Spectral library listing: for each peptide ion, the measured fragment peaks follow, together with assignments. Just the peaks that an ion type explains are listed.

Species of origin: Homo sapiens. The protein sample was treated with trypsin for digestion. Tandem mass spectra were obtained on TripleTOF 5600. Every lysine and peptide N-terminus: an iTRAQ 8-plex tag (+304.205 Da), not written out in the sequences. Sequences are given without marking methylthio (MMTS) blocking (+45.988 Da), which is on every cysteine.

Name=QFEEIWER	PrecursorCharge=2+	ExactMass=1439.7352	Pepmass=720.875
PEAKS
159.096 | 100 <imm W>
580.346 | 50 <b2>
603.332 | 51 <y4>
838.434 | 67 <b4>
1008.493 | 83 <y7>
$$$$
P(correct): 98%

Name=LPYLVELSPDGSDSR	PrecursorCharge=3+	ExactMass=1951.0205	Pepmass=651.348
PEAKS
136.078 | 7 <imm Y>
201.124 | 12 <int LS>
261.126 | 7 <int PY>
262.152 | 31 <y2>
374.208 | 7 <int PYL>
390.297 | 7 <a1>
418.296 | 100 <b1>
521.234 | 25 <y5>
636.267 | 7 <y6>
678.406 | 38 <b3>
733.322 | 35 <y7>
791.498 | 30 <b4>
820.350 | 19 <y8>
890.570 | 9 <b5>
915.427 | 4 <y9-H2O>
$$$$
P(correct): 99%

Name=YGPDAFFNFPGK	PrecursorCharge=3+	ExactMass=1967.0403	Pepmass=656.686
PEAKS
136.076 | 46 <imm Y>
303.202 | 23 <y3²⁺>
440.283 | 38 <a1>
451.312 | 100 <y1>
508.342 | 23 <y2>
525.289 | 38 <b2>
605.386 | 16 <y3>
737.373 | 31 <b4>
955.475 | 23 <b6>
$$$$
P(correct): 99%